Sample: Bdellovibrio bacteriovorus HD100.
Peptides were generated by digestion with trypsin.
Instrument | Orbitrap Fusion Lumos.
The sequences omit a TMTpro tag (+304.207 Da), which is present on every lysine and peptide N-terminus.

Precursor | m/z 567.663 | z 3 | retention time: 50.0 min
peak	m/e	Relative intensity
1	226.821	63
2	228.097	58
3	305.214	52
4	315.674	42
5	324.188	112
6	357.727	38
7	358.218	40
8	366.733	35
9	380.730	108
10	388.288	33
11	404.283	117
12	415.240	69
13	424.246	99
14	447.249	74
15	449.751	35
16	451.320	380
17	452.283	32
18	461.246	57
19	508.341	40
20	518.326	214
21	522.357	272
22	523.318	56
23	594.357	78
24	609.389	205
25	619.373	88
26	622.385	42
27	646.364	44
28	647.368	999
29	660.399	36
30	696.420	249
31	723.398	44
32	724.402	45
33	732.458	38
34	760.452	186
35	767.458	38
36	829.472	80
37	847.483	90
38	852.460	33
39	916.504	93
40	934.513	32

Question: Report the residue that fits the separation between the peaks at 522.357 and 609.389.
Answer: The spacing of 87.032 matches serine (S), whose residue mass is 87.032.

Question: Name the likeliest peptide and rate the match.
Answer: VNEISSASSAK
Confidence: 0.99
Other possibilities: none found

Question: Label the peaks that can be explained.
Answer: 451.320 -> y1, 522.357 -> y2, 609.389 -> y3, 696.420 -> y4, 767.458 -> y5, 404.283 -> b1, 518.326 -> b2, 647.368 -> b3, 760.452 -> b4, 847.483 -> b5, 934.513 -> b6, 829.472 -> b5-H2O, 916.504 -> b6-H2O, 619.373 -> a3, 732.458 -> a4, 305.214 -> cleaved tag

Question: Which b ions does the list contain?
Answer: b1, b2, b3, b4, b5 and b6.

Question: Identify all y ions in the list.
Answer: y1, y2, y3, y4 and y5.

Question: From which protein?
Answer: VWFA domain-containing protein (batA, Q6MJI3), residues 156 to 166.